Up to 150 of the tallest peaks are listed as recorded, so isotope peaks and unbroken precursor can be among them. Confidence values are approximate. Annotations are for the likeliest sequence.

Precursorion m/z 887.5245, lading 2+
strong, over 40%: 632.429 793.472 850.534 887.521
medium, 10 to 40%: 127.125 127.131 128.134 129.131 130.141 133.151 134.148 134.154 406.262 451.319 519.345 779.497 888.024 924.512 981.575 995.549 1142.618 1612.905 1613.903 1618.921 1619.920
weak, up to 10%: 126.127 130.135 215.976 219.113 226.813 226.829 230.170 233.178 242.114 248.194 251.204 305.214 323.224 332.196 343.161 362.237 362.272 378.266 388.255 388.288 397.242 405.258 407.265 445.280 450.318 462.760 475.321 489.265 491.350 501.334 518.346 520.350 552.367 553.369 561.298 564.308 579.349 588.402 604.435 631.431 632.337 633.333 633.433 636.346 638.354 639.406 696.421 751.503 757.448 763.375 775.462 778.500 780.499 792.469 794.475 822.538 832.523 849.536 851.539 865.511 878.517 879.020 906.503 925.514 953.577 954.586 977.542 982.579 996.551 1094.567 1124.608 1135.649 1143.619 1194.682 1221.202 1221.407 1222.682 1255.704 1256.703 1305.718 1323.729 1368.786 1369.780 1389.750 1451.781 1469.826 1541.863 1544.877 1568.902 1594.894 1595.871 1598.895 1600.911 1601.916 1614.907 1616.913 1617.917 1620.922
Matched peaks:
793.472 → y5
887.521 → parent++
850.534 → b5
632.429 → b3
519.345 → b2
779.497 → b4
981.575 → b6
134.154 → reporter
134.148 → reporter
133.151 → reporter
127.125 → reporter
130.141 → reporter
127.131 → reporter
406.262 → b1
924.512 → y6
128.134 → reporter
1142.618 → y8
451.319 → y1
995.549 → y7
129.131 → reporter
888.024 → parent++ 13C
794.475 → y5 13C
604.435 → a3
552.367 → y2
696.421 → y4
305.214 → tag ion
851.539 → b5 13C
982.579 → b6 13C
130.135 → reporter
953.577 → a6
1255.704 → y9
491.350 → a2
822.538 → a5
775.462 → y5-H2O
633.433 → b3 13C
751.503 → a4
780.499 → b4 13C
878.517 → parent-H2O++
126.127 → reporter
501.334 → b2-H2O
1368.786 → y10
1143.619 → y8 13C
378.266 → a1
925.514 → y6 13C
520.350 → b2 13C
879.020 → parent-H2O++ 13C
1135.649 → b8
906.503 → y6-H2O
996.551 → y7 13C
407.265 → b1 13C
332.196 → internal IFA
1222.682 → b9
397.242 → y5++
1256.703 → y9 13C
445.280 → internal LIFA
1305.718 → b10-H2O
977.542 → y7-H2O
954.586 → a6 13C
1323.729 → b10
1124.608 → y8-H2O
832.523 → b5-H2O
553.369 → y2 13C
462.760 → y6++
219.113 → internal FA
343.161 → internal PGST
1369.780 → y10 13C
1194.682 → a9
242.114 → internal PGS
Hits:
- [TMTpro]-TLIFAMPGSTK[TMTpro]	confident, 99%
PTMs: a TMTpro tag on the N-terminus and a TMTpro tag on K11 | Precursor mass error: -0.6 ppm | Share of listed intensity explained: 85% | Cleavages seen: 10 of 10 | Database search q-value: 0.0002 | Residues the ladder does not order: none

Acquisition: Proteins were cut into peptides with trypsin. Tandem mass spectra were obtained on Orbitrap Fusion Lumos.